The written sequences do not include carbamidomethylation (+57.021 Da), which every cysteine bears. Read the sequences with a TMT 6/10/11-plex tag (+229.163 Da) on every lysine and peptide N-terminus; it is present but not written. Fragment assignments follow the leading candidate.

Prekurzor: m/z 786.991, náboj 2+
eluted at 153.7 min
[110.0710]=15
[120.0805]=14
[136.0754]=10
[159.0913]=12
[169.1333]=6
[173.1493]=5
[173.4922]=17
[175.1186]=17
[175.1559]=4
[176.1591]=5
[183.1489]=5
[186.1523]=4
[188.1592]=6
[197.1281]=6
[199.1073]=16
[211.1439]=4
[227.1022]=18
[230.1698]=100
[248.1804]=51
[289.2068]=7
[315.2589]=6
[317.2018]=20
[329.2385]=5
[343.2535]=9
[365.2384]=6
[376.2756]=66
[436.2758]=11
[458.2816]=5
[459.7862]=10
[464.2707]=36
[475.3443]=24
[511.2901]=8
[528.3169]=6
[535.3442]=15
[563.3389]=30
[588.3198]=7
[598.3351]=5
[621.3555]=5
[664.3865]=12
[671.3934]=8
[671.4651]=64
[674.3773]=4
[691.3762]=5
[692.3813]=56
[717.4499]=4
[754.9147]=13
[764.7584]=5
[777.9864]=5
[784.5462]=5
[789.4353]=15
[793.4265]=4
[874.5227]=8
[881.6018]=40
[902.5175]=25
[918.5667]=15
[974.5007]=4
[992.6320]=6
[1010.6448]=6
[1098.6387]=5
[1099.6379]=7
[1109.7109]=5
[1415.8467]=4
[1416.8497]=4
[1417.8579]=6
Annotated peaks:
m/z 120.0805: imm(F)
m/z 169.1333: PV-CO internal
m/z 183.1489: PL-CO internal
m/z 197.1281: PV internal
m/z 199.1073: EP-CO internal
m/z 211.1439: PL internal
m/z 227.1022: EP internal
m/z 230.1698: whole tag
m/z 289.2068: a1
m/z 317.2018: b1
m/z 376.2756: y1
m/z 436.2758: a2
m/z 464.2707: b2
m/z 475.3443: y2
m/z 535.3442: a3
m/z 563.3389: b3
m/z 664.3865: a4
m/z 671.4651: y4
m/z 674.3773: b4-H2O
m/z 692.3813: b4
m/z 777.9864: precursor-H2O++
m/z 784.5462: y5
m/z 789.4353: b5
m/z 874.5227: a6
m/z 881.6018: y6
m/z 902.5175: b6
m/z 992.6320: y7-H2O
m/z 1010.6448: y7
m/z 1098.6387: b8
m/z 1099.6379: b8 isotope
m/z 1109.7109: y8
Likeliest peptide: SFVEPLPVVK
Chance of being right: 0.99
Close rivals: none close
Calculated monoisotopic mass: 1571.9693 Da
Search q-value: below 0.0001

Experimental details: In terms of species, the sample is from Sus scrofa domesticus. Experimental condition: strain: Large White; material: myocardial tissue. Cleaved with trypsin. Precursors were fragmented using HCD; instrument: Orbitrap Fusion.